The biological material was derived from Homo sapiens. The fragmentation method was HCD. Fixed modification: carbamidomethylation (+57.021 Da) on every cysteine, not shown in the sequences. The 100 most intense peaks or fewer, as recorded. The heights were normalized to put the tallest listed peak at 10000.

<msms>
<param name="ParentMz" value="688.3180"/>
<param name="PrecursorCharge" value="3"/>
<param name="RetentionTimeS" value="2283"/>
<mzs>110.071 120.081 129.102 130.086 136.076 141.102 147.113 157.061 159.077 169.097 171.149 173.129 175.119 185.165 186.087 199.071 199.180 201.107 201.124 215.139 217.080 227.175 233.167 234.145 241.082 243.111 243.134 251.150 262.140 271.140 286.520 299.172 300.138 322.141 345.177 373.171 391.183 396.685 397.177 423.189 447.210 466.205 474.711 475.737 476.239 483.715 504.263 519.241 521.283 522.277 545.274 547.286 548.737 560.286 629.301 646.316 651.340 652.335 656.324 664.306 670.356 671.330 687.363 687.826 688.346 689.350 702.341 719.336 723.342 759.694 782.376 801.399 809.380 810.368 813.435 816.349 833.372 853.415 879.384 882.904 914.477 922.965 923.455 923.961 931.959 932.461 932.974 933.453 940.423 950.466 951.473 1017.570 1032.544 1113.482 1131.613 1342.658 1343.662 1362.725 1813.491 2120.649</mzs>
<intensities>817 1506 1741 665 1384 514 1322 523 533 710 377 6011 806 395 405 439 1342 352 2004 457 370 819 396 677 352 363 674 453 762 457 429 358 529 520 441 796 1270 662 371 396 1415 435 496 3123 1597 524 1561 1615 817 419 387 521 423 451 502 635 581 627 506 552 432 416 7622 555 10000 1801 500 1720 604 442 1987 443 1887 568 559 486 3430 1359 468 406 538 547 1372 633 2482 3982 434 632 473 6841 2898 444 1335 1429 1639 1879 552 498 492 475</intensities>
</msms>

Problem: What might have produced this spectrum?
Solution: PLSHSSNSSSEPAMFIEDK 99%

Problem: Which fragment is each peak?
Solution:
110.071	immonium H
120.081	immonium F
129.102	y1-H2O
130.086	y1-NH3
147.113	y1
262.140	y2
300.138	internal-PAM
373.171	y3-H2O
391.183	y3
396.685	b8-H2O++
397.177	b8-NH3++
447.210	internal-PAMF
475.737	y8++
476.239	y8++ M+1
483.715	b10-H2O++
504.263	y4
548.737	b11-NH3++
651.340	y5
723.342	b7
782.376	y6
810.368	b8
853.415	y7
932.461	y8-H2O
950.466	y8
951.473	y8 M+1
1113.482	b11